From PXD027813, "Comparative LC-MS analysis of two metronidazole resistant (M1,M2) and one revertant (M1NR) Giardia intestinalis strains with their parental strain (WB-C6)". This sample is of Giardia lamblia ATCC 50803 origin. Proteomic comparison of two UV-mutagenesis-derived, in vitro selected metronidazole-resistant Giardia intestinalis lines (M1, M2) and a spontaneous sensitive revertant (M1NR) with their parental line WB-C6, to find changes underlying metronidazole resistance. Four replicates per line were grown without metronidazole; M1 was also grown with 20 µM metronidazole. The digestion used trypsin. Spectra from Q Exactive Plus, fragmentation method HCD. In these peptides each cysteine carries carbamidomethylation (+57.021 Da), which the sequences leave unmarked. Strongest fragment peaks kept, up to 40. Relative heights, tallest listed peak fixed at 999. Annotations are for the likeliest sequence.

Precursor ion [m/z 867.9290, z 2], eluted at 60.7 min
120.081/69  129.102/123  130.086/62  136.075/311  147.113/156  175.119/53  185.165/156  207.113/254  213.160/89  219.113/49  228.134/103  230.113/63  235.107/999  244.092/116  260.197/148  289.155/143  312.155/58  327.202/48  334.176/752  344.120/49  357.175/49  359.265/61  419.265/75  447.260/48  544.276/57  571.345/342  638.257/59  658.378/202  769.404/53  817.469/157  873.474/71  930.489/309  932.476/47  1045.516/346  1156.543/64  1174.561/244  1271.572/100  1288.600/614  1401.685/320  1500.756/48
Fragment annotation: 235.11 = b2 | 334.18 = b3 | 1288.60 = y12 | 1045.52 = y10 | 571.35 = y5 | 1401.69 = y13 | 136.08 = imm(Y) | 930.49 = y9 | 207.11 = a2 | 1174.56 = y11 | 658.38 = y6 | 147.11 = y1 | 185.17 = internal VI-CO | 260.20 = y2 | 129.10 = y1-H2O | 244.09 = internal NE | 228.13 = internal IN | 1271.57 = y12-NH3 | 213.16 = internal VI | 419.27 = a4 | 873.47 = y8 | 1156.54 = y11-H2O | 130.09 = y1-NH3 | 359.27 = y3 | 312.16 = internal PDV | 544.28 = b5-NH3 | 769.40 = y7-NH3 | 357.18 = internal INE | 447.26 = b4 | 327.20 = internal VIN | 1500.76 = y14
Plausible peptides:
1. YAVINEDGSQSPDVLK	near certain
Precursor mass error: -2.2 ppm | Cleavages seen: 12 of 15 | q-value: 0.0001